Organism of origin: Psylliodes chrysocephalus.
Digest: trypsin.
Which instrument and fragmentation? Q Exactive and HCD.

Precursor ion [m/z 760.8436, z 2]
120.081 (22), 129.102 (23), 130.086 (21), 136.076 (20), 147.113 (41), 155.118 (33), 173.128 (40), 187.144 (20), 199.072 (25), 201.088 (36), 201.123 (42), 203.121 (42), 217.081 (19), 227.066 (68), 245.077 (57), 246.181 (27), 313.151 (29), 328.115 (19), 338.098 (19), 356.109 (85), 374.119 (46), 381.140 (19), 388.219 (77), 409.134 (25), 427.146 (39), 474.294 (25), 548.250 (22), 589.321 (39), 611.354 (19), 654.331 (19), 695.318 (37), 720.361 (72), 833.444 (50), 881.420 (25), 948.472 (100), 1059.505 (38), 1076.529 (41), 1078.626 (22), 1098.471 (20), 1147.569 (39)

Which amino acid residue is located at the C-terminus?
The residue is lysine (K).

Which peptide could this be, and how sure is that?
EDEAQDLMDDIVK
Assignment confidence: 0.99
Other contenders: none

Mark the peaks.
ion	m/z
y1 +K	147.113
y2 +V	246.181
y4 +DI	474.294
y5 +D	589.321
y6 +M	720.361
y7 +L	833.444
y8 +D	948.472
y9 +Q	1076.529
y10 +A	1147.569
b2 +ED	245.077
b3 +E	374.119
y1-H2O	129.102
y1-NH3	130.086
y9-NH3	1059.505
b2-H2O	227.066
b3-H2O	356.109
b4-H2O	427.146
a2	217.081
EA internal	201.088

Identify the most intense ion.
The peak at m/z 948.472 is the ion y8, which here means the last 8 residues (DLMDDIVK), charge 1+.